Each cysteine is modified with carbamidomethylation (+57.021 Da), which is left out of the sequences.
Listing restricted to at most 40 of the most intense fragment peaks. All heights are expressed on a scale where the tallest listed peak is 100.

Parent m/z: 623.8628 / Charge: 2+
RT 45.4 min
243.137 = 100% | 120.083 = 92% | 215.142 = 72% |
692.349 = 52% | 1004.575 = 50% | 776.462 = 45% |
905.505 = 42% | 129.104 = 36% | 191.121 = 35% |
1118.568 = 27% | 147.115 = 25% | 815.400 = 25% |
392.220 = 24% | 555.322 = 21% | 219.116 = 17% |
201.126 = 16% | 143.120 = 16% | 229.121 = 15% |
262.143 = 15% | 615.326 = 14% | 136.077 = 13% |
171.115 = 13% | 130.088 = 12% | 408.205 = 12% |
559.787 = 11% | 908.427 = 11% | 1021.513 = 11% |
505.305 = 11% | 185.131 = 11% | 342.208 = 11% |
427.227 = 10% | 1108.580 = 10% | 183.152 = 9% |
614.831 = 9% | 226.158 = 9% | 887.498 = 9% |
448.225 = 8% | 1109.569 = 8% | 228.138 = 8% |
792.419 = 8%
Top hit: LEVEGTLITGSK 90%
Elemental formula: C54H95N13O20 | Precursor error: +23.6 ppm | From protein: Cell division protein FtsA (ftsA, A0A1D2LTL3) | Location: 152-163 | Organism: Brochothrix thermosphacta | Neutral mass: 1245.711 Da
Explained peaks:
147.12	y1+
392.22	y4+
505.31	y5+
776.46	y8+
905.51	y9+
1004.58	y10+
243.14	b2+
342.21	b3+
129.10	y1-H2O+
130.09	y1-NH3+
887.50	y9-H2O+
215.14	a2+
201.13	internal-EV-CO
229.12	internal-EV
Probably co-isolated: KPLTDPFWDK (2+, m/z 623.83): b2+ 226.16, y2+ 262.14, y3+ 448.23, b5+ 555.32, y5+ 692.35, y7+ 908.43, y8+ 1021.51, y9+ 1118.57

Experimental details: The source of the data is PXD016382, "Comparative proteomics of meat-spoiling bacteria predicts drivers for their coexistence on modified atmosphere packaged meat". Sample conditions: material: bacterial cells; medium: meat simulation medium; time: exponential growth phase. The digesting enzyme was trypsin. How were the spectra acquired? On Q Exactive HF-X, using HCD.